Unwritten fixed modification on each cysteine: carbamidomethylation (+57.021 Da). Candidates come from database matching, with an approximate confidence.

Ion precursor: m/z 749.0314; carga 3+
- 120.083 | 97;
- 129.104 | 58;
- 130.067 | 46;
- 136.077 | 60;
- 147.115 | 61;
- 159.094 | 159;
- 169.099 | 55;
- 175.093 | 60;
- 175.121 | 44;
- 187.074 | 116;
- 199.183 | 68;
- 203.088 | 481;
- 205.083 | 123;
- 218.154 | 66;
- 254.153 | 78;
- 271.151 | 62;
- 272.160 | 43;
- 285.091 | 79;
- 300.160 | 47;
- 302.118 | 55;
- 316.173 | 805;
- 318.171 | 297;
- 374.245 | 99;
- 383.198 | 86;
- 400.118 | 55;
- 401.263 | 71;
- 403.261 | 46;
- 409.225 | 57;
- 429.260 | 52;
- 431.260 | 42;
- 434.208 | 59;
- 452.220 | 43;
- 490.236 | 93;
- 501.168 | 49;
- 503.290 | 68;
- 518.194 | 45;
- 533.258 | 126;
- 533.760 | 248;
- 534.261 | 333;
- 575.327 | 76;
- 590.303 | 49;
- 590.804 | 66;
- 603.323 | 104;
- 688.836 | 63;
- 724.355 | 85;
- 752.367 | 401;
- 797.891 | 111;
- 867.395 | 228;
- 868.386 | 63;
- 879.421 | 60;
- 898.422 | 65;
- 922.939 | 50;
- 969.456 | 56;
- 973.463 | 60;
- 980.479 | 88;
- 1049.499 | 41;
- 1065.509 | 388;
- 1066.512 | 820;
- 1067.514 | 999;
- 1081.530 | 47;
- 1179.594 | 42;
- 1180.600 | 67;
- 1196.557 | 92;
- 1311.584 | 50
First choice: EGITSYFATTM[Oxidation]TQSHENIAK [fairly confident]
Elemental formula: C96H149N25O35S; Calculated mass: 2244.0369 Da; Mass error: +15.8 ppm; Explained intensity: 12%; Bond coverage: 9 of 19; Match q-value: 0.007; Protein's organism: Carnobacterium maltaromaticum; Measured neutral mass: 2244.072 Da; Order taken from the database: E1-G2, T9-I18
Identified fragments: y1 147.12, y2 218.15, y12²⁺ 688.84, y13²⁺ 724.36, y14²⁺ 797.89, y15²⁺ 879.42, y16²⁺ 922.94, y17²⁺ 973.46, b2 187.07, b3 300.16, y1-H2O 129.10, b4-H2O 383.20, imm F 120.08, imm Y 136.08

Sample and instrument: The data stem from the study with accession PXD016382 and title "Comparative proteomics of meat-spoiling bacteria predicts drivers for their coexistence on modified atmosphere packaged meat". Recorded for this sample: material: bacterial cells; medium: meat simulation medium; time: exponential growth phase. The peptides result from digestion with trypsin. Which instrument and fragmentation? Q Exactive HF-X and HCD.